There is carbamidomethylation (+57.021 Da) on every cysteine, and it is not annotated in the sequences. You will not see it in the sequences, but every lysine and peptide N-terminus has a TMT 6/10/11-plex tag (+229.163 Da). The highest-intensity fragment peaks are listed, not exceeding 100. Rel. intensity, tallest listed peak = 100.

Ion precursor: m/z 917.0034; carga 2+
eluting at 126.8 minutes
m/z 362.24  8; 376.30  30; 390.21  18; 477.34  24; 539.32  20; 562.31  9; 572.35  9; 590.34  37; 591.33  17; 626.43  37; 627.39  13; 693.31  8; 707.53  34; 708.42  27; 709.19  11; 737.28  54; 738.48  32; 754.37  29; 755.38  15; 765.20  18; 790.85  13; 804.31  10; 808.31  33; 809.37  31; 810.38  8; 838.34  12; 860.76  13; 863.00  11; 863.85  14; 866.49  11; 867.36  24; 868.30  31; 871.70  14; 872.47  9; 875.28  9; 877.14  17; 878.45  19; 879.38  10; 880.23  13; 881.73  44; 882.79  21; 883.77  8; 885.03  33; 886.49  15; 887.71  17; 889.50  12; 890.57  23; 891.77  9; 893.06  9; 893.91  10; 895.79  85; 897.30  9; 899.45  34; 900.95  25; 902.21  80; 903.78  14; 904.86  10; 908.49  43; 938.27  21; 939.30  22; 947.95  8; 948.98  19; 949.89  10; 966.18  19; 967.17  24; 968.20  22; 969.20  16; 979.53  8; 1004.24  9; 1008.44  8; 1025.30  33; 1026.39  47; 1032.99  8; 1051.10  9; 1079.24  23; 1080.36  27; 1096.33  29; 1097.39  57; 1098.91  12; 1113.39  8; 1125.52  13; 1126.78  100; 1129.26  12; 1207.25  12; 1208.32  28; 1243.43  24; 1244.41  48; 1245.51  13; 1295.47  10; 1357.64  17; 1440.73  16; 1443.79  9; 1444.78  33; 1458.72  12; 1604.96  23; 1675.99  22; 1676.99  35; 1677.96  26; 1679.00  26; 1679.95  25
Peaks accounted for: 376.30 = y1 +K | 539.32 = y2 +Y | 626.43 = y3 +S | 754.37 = y4 +Q | 867.36 = y5 +L | 1025.30 = y7 +SA | 1443.79 = y11 | 390.21 = b1 +C | 477.34 = b2 +S | 590.34 = b3 +L | 737.28 = b4 +F | 808.31 = b5 +A | 572.35 = b3-H2O | 1440.73 = b11-NH3 | 362.24 = a1 | 562.31 = a3 | 591.33 = b3 13C | 627.39 = y3 13C | 738.48 = b4 13C | 755.38 = y4 13C
Shortlist:
1. CSLFASALQSYK: very high, 99%
Theoretical neutral mass: 1831.9908 Da
Precursor error: +0.8 ppm
Bonds covered: 10 of 11
Taxon: Homo sapiens
Order not fixed by the main ion series: S6-A7

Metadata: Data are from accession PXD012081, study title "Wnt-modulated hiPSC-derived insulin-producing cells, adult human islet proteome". The sample originates from Homo sapiens. Recorded for this sample: run type: fraction series; material: hiPSC-derived pancreatic endocrine cells and adult pancreatic islets (mixed in TMT pool); extract: basic pH reversed-phase peptide fraction. The sample was digested using trypsin. The fragmentation method was CID, and the measurements were made on Orbitrap Fusion. Fragment m/z values are accurate only to about 0.5.